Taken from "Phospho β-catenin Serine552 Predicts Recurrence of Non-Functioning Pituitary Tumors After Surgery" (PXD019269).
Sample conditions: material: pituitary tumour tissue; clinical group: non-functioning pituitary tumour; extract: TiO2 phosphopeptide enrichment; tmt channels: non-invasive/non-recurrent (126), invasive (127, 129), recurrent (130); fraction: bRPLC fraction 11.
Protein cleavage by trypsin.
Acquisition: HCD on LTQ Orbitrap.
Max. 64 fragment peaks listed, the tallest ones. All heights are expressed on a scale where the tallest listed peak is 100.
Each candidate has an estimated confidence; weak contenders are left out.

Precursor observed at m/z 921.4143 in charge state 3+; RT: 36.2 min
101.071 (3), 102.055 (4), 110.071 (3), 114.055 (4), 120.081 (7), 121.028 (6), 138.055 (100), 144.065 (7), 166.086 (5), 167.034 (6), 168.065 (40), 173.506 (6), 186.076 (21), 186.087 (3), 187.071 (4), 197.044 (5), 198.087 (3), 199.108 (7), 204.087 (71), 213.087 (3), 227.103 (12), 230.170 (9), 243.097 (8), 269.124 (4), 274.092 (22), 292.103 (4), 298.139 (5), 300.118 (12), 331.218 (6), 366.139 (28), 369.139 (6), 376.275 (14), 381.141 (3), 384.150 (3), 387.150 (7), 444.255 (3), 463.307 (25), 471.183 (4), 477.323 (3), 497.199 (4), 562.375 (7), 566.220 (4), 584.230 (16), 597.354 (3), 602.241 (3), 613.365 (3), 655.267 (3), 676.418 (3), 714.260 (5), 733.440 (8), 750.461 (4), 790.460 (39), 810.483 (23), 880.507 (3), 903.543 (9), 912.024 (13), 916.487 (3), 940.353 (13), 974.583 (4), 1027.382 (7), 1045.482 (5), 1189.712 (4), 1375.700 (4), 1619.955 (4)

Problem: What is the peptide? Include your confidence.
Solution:
#1 [+42.0106]-AEGSQSAPEAGNDMGNDDAIGGNVSK[+229.1629]: 99%

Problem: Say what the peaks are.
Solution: imm(Q) (101.071), imm(E) (102.055), b1 (114.055), whole tag (230.170), b2 (243.097), int(APE) (298.139), b3 (300.118), b4-18 (369.139), y1 (376.275), b4 (387.150), y2 (463.307), b5-18 (497.199), y3 (562.375), b6-18 (584.230), b6 (602.241), b7-18 (655.267), y4 (676.418), y5 (733.440), y6 (790.460), y7 (903.543), y8 (974.583), y19(2+) (1045.482), y12 (1375.700)